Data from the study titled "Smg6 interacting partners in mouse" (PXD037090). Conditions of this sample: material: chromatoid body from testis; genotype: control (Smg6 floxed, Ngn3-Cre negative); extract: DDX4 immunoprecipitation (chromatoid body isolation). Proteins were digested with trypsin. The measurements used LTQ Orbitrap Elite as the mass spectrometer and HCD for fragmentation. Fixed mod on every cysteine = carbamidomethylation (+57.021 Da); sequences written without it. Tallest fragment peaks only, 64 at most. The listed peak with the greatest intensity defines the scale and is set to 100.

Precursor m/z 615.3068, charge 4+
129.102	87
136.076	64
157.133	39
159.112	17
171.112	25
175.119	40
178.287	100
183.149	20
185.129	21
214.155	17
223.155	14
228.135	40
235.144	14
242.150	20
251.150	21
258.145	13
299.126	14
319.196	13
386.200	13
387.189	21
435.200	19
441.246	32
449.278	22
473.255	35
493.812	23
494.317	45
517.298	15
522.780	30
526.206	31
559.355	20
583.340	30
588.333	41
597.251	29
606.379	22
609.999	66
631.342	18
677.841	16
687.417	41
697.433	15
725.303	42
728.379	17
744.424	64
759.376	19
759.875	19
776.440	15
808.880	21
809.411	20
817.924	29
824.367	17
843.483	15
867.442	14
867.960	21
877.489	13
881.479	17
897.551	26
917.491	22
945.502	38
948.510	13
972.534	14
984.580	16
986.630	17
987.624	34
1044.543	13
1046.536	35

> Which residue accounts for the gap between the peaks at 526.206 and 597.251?
The gap comes to 71.045. The residue that fits is alanine (A), residue mass 71.037.

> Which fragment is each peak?
y4 at 517.298; y5 at 588.333; y7 at 744.424; y8 at 843.483; y9 at 972.534; y14++ at 817.924; y15++ at 867.442; b2 at 251.150; b4 at 526.206; b5 at 597.251; b5++ at 299.126; b6 at 725.303; b7 at 824.367; y1-H2O at 129.102; y2-H2O at 258.145; y3-H2O at 386.200; y3-NH3 at 387.189; y14-NH3++ at 809.411; a2 at 223.155; int GVA at 228.135; immonium Y at 136.076

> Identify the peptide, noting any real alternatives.
HIDCAQVYQNEKEVGVALQEK (99%)

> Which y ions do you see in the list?
y4, y5, y7, y8, y9, y14 and y15.